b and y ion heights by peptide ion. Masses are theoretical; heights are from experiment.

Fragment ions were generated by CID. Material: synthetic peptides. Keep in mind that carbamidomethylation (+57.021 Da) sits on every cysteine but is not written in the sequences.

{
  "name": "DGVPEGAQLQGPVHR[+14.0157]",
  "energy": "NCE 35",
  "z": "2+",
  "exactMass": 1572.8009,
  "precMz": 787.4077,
  "mz": [326.194, 522.315, 538.802, 579.336, 626.278, 651.849, 701.383, 707.395, 729.894, 754.337, 820.479, 867.421, 948.537, 995.479, 1019.574, 1076.596, 1205.639, 1302.691, 1385.681],
  "intensity": [20, 30, 40, 120, 10, 999, 20, 90, 210, 20, 60, 30, 50, 30, 20, 40, 10, 50, 30],
  "ion": ["y2+", "y4+", "y10++", "y5+", "b7+", "y12++", "y13++", "y6+", "y14++", "b8+", "y7+", "b9+", "y8+", "b10+", "y9+", "y10+", "y11+", "y12+", "b14+"]
}

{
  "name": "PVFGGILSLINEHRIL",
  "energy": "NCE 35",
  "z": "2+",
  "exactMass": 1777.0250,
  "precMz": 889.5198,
  "mz": [344.197, 401.287, 458.240, 538.346, 547.819, 571.324, 604.362, 660.904, 667.389, 684.408, 689.380, 717.925, 767.430, 771.440, 781.432, 791.459, 823.972, 840.993, 894.516, 997.608, 1007.600, 1094.632, 1111.651, 1207.716, 1240.694, 1320.800, 1377.821, 1434.843, 1533.854, 1581.911],
  "intensity": [20, 110, 70, 230, 10, 210, 20, 30, 120, 260, 50, 90, 879, 90, 410, 619, 999, 70, 150, 100, 200, 579, 40, 450, 70, 60, 170, 80, 10, 40],
  "ion": ["b3+", "y3+", "b5+", "y4+", "y9++", "b6+", "y10++", "y11++", "y5+", "b7+", "b13++", "y13++", "b14++", "b8+", "y6+", "y14++", "b15++", "y15++", "y7+", "b10+", "y8+", "y9+", "b11+", "y10+", "b12+", "y11+", "y12+", "y13+", "b14+", "y14+"]
}

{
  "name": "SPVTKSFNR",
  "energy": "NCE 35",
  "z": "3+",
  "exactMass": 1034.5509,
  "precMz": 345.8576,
  "mz": [185.092, 257.155, 262.135, 284.160, 289.162, 326.182, 376.706, 426.240, 436.230, 474.767, 513.303, 523.262],
  "intensity": [155, 14, 28, 84, 28, 42, 324, 999, 28, 310, 14, 56],
  "ion": ["b2+", "b5++", "y4++", "b3+", "y2+", "y5++", "y6++", "y7++", "y3+", "y8++", "b5+", "y4+"]
}

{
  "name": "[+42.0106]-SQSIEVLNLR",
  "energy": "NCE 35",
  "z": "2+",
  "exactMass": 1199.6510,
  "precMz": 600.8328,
  "mz": [175.119, 258.108, 288.203, 345.140, 402.246, 458.225, 515.330, 536.311, 587.267, 614.398, 686.336, 743.441, 799.420, 856.525, 913.463, 943.557, 1026.547],
  "intensity": [10, 10, 130, 70, 609, 230, 290, 80, 170, 190, 360, 999, 480, 70, 40, 80, 80],
  "ion": ["y1+", "b2+", "y2+", "b3+", "y3+", "b4+", "y4+", "y9++", "b5+", "y5+", "b6+", "y6+", "b7+", "y7+", "b8+", "y8+", "b9+"]
}

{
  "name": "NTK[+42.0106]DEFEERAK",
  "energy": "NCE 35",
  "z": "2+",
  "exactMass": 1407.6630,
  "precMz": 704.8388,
  "mz": [216.098, 218.150, 374.251, 386.203, 389.174, 454.727, 501.230, 503.294, 512.241, 518.217, 596.267, 597.293, 630.273, 631.786, 632.336, 647.817, 777.341, 779.405, 906.384, 908.447, 1023.474, 1035.427, 1191.528, 1193.580, 1262.565],
  "intensity": [10, 20, 280, 190, 10, 20, 270, 430, 30, 10, 70, 649, 140, 120, 340, 699, 40, 490, 90, 999, 949, 50, 160, 300, 220],
  "ion": ["b2+", "y2+", "y3+", "b3+", "b6++", "y7++", "b4+", "y4+", "y8++", "b8++", "b9++", "y9++", "b5+", "b10++", "y5+", "y10++", "b6+", "y6+", "b7+", "y7+", "y8+", "b8+", "b9+", "y9+", "b10+"]
}

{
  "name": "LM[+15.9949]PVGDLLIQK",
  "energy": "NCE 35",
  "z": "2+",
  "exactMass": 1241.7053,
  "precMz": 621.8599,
  "mz": [261.127, 275.171, 358.180, 388.255, 457.248, 491.800, 501.340, 514.269, 565.318, 614.424, 729.451, 786.472, 855.464, 968.549, 982.593, 1096.607],
  "intensity": [210, 10, 10, 10, 50, 220, 20, 10, 50, 20, 10, 110, 10, 70, 999, 20],
  "ion": ["b2+", "y2+", "b3+", "y3+", "b4+", "y9++", "y4+", "b5+", "y10++", "y5+", "y6+", "y7+", "b8+", "b9+", "y9+", "b10+"]
}